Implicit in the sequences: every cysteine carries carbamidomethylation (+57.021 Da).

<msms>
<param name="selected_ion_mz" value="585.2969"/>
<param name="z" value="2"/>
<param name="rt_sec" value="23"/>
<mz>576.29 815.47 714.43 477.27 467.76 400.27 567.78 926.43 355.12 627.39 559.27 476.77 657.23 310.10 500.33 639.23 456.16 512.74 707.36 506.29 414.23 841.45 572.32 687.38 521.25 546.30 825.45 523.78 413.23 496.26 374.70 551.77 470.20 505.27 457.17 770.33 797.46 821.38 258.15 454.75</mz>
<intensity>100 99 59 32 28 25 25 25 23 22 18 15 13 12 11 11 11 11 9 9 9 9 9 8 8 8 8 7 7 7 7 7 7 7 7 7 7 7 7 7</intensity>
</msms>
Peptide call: CGHTSNLRPK
Match confidence: 99%
Also possible: none close
Modifications: only the fixed ones
Chemical formula: C47H80N18O15S
Calculated mass: 1168.5771 Da
Mass error: +1.8 ppm
Explained intensity: 64%
Residues the ladder does not order: P9-K10
Annotated peaks: 355.12 (b3), 400.27 (y3), 456.16 (b4), 467.76 (y8-H2O++), 476.77 (y8++), 505.27 (y9++), 576.29 (parent-H2O++), 627.39 (y5), 639.23 (b6-H2O), 657.23 (b6), 714.43 (y6), 770.33 (b7), 797.46 (y7-H2O), 815.47 (y7), 926.43 (b8)

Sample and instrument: Sample: Adineta vaga. Sample conditions: material: whole animal soluble protein extract. Digestion: trypsin. The data come from timsTOF Pro.